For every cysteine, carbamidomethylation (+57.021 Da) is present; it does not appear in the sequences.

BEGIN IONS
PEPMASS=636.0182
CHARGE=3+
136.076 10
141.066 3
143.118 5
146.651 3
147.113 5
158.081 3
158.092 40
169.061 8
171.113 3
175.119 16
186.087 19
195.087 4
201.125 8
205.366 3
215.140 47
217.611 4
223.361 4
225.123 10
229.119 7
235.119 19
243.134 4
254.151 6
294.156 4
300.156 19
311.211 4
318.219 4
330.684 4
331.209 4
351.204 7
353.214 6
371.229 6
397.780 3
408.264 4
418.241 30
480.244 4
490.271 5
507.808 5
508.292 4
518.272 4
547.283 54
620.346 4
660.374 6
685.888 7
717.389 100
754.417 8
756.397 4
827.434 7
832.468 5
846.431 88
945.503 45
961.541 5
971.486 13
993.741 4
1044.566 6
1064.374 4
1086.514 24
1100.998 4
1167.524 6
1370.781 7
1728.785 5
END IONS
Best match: ELGVHPTKVVEGIESGVR (0.99)
Calculated mass: 1905.0320 Da
Precursor error: +0.4 ppm
Protein: Putative chaperonin Hsp60/Cpn60/TCP-1 (NVIE_014730, A0A060HGG3)
Residues: 119-136
Species: Nitrososphaera viennensis
Neutral mass: 1905.033 Da
Residues whose order the peaks leave open: E1-L2, P6-K8, G16-V17
Labelled peaks:
143.12,int. LG-CO
158.09,y(1)-NH3
171.11,int. LG
175.12,y(1)
201.13,int. VE-CO
215.14,a(2)
225.12,b(2)-H2O
229.12,int. VE
235.12,int. HP
243.13,b(2)
294.16,int. GVH
300.16,b(3)
330.68,y(6)++
331.21,y(3)
418.24,y(4)
518.27,b(5)-H2O
547.28,y(5)
660.37,y(6)
685.89,y(13)++
717.39,y(7)
754.42,y(14)++
832.47,y(16)++
846.43,y(8)
945.50,y(9)
961.54,b(9)
1044.57,y(10)

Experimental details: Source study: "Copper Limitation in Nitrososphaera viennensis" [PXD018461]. Origin (species): Nitrososphaera viennensis EN76. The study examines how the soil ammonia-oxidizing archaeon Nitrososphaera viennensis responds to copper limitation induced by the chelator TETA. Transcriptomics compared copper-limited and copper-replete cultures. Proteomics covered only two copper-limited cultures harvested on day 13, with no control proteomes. Sample details: strain: EN76; material: cells; treatment: copper limitation (TETA chelator); time: 13 days; extract: TRIzol protein extract. The protein sample was treated with trypsin for digestion. Instrument | Q Exactive Plus. Charge deconvolution was applied to those fragments whose charge was readable.